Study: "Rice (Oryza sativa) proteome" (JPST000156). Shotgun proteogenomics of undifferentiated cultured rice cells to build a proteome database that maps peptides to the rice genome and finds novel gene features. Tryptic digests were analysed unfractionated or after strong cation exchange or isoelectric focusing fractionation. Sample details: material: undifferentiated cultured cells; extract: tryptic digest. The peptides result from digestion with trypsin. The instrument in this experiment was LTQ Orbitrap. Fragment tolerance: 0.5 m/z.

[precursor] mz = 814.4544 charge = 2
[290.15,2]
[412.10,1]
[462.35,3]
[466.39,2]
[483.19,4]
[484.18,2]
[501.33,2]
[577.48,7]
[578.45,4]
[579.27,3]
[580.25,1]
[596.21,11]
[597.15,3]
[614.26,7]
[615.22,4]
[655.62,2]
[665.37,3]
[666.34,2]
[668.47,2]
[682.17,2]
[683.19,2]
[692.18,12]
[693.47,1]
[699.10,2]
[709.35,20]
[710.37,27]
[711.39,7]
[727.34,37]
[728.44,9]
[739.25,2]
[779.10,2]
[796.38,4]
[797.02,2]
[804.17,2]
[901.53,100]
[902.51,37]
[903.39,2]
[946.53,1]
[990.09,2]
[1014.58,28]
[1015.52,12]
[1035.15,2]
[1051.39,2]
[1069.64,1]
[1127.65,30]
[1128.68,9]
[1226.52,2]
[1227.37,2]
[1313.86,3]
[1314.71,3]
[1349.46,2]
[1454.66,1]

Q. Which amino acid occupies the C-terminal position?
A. Arginine, R.

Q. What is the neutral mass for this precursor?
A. By the relation M = (m/z − 1.00728) × 2, M is 1626.894 Da.

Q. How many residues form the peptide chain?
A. Number of residues: 15.

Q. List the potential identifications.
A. SNLSVLLPNIDSLSR
Match probability: 99%

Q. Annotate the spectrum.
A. 462.35 (y4), 483.19 (b5-H2O), 577.48 (y5), 596.21 (b6-H2O), 597.15 (b6-H2O isotope), 614.26 (b6), 709.35 (b7-H2O), 710.37 (b7-NH3), 711.39 (b7-NH3 isotope), 727.34 (b7), 728.44 (b7 isotope), 901.53 (y8), 902.51 (y8 isotope), 1014.58 (y9), 1015.52 (y9 isotope), 1127.65 (y10), 1128.68 (y10 isotope), 1313.86 (y12)

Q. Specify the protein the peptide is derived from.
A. Condensin-1 complex subunit CAP-D2 (P0496C02.109, Q0D3Y3), residues 96 to 110; it is shared, with other genes numbering 1.

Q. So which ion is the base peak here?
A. That peak, m/z 901.53, is y8: the last 8 residues (PNIDSLSR), charge 1+.

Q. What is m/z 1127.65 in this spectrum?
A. m/z 1127.65: y10, the last 10 residues (LLPNIDSLSR), charge 1+.